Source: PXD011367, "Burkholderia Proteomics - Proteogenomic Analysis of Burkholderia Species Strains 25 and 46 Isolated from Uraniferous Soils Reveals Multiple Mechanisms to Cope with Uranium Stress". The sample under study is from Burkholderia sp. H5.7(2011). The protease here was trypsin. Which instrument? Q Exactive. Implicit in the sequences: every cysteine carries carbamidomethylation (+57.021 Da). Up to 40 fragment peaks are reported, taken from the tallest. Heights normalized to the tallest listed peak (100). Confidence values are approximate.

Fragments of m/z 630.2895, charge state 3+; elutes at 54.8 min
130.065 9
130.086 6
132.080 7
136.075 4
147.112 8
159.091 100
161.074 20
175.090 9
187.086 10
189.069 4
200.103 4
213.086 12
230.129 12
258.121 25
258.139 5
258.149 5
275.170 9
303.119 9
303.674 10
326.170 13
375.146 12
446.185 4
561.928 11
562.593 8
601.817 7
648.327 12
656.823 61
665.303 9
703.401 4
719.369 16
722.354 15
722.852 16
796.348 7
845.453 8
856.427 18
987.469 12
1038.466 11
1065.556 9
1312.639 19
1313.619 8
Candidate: GMWAMPDLMHAMLEQK
Posterior probability: 0.99
Measured neutral mass: 1887.847 Da; Order not shown by the fragments: G1-M2, P6-L8, M12-E14
Peak identities: y1 = 147.112, y2 = 275.170, y5 = 648.327, y6 = 719.369, y7 = 856.427, y8 = 987.469, y11 = 1312.639, y11^2+ = 656.823, y12^2+ = 722.354, b2 = 189.069, b3 = 375.146, b4 = 446.185, y1-NH3 = 130.086, y2-NH3 = 258.149, a2 = 161.074, internal PD = 213.086, internal WA-CO = 230.129, internal WA = 258.121, internal PDL = 326.170, internal PDLMHA = 665.303, imm. W = 159.091, y12^2+ isotope = 722.852